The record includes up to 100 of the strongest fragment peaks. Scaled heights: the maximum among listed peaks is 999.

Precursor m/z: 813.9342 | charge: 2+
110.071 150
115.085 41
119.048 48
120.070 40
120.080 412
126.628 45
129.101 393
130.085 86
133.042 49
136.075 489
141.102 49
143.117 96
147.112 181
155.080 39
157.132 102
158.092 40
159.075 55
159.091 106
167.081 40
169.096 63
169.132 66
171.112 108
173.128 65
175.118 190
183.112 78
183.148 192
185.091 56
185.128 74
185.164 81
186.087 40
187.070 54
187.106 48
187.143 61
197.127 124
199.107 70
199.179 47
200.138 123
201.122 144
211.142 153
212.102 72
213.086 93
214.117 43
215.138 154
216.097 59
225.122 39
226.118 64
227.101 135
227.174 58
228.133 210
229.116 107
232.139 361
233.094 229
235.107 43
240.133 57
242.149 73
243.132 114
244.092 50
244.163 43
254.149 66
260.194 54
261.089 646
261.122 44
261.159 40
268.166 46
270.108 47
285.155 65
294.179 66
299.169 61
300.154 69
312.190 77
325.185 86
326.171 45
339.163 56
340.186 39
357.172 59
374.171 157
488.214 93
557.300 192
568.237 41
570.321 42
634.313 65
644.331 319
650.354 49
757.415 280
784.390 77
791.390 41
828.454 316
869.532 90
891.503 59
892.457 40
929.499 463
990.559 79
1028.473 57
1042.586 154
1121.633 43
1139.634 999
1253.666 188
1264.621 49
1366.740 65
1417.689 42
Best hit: MELNPLTALSPIDGR 99%
Modifications: none; Formula: C70H119N19O23S; Theoretical neutral mass: 1625.8447 Da; Explained intensity: 59%; Observed mass: 1625.854 Da
Fragment assignments:
- y1, 175.118
- y2, 232.139
- y5, 557.300
- y6, 644.331
- y7, 757.415
- y8, 828.454
- y9, 929.499
- y10, 1042.586
- y11, 1139.634
- y11^2, 570.321
- y12, 1253.666
- b2, 261.089
- b3, 374.171
- b4, 488.214
- y1-NH3, 158.092
- y11-H2O, 1121.633
- b5-NH3, 568.237
- a2, 233.094
- internal AL-CO, 157.132
- internal SP-H2O, 167.081
- internal LS-CO, 173.128
- internal LS-H2O, 183.112
- internal PL-CO, 183.148
- internal SP, 185.091
- internal AL, 185.128
- internal LT-CO, 187.143
- internal LT-H2O, 197.127
- internal LN-CO, 200.138
- internal LS, 201.122
- internal PL, 211.142
- internal NP, 212.102
- internal LT, 215.138
- internal EL-H2O, 225.122
- internal LN, 228.133
- internal ID, 229.116
- internal EL, 243.132
- internal PLT-H2O, 294.179
- internal PLT, 312.190
- internal LNP, 325.185
- internal PID, 326.171
- internal ELN-H2O, 339.163
- internal ELN, 357.172

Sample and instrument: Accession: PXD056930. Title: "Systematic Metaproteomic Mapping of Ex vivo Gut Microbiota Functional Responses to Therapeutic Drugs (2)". Experimental condition: organism: human gut metagenome; material: feces (ex vivo cultured gut microbiota). enzyme=trypsin. These are HCD spectra acquired on Orbitrap Exploris 480.